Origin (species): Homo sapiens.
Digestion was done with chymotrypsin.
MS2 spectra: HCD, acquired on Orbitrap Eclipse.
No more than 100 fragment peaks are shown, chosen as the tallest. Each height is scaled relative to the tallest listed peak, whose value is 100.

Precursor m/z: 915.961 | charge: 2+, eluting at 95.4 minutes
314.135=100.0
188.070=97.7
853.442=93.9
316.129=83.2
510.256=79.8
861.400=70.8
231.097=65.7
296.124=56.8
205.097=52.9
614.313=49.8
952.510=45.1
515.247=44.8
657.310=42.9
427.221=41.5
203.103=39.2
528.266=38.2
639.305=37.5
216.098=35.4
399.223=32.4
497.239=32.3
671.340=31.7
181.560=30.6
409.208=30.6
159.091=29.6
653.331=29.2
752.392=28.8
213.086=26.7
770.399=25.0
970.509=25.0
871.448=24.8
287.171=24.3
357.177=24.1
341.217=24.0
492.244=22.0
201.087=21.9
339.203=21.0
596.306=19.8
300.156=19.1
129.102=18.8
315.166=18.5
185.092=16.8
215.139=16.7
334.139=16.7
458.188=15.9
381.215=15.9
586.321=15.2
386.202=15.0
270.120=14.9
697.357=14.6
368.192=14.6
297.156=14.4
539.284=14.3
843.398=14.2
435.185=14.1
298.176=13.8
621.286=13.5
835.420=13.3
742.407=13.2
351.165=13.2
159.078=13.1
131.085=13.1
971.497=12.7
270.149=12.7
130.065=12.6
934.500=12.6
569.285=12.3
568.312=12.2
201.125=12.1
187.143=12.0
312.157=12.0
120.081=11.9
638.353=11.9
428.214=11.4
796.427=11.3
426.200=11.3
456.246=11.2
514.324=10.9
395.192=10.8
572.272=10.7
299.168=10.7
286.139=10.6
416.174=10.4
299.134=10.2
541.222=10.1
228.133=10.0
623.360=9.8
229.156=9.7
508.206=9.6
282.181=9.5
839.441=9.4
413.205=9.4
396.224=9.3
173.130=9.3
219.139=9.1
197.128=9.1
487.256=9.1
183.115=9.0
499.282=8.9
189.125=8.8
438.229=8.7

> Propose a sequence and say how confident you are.
SAGVAEVGVTVPDTITEW (99%)

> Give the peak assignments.
b2: 159.08
imm(W): 159.09
y1: 205.10
b3: 216.10
int(AGV): 228.13
int(EVG): 286.14
a4: 287.17
int(PDT-H2O): 296.12
b4-H2O: 297.16
int(TVP): 298.18
int(AGVA): 299.17
int(VAE): 300.16
int(VPD): 312.16
int(PDT): 314.14
b4: 315.17
y2-H2O: 316.13
y2: 334.14
int(GVAE): 357.18
b5-H2O: 368.19
b5: 386.20
int(VAEV): 399.22
int(TVPD): 413.21
int(PDTI): 427.22
y3: 435.19
b6-H2O: 497.24
b6: 515.25
int(PDTIT): 528.27
a7: 586.32
b7-H2O: 596.31
b7: 614.31
b8-H2O: 653.33
int(PDTITE): 657.31
b8: 671.34
a9: 742.41
b9-H2O: 752.39
b9: 770.40
y7-H2O: 843.40
b10-H2O: 853.44
y7: 861.40
b10: 871.45
b11-H2O: 952.51
b11: 970.51

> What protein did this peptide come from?
Alpha-2-macroglobulin (A2M, P01023), residues 748 to 765.

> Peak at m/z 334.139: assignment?
The peak at m/z 334.139 comes from y2, that is, the last 2 residues (EW), charge 1+.

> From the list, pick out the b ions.
b2, b3, b4, b5, b6, b7, b8, b9, b10 and b11.

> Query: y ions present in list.
y1, y2, y3 and y7.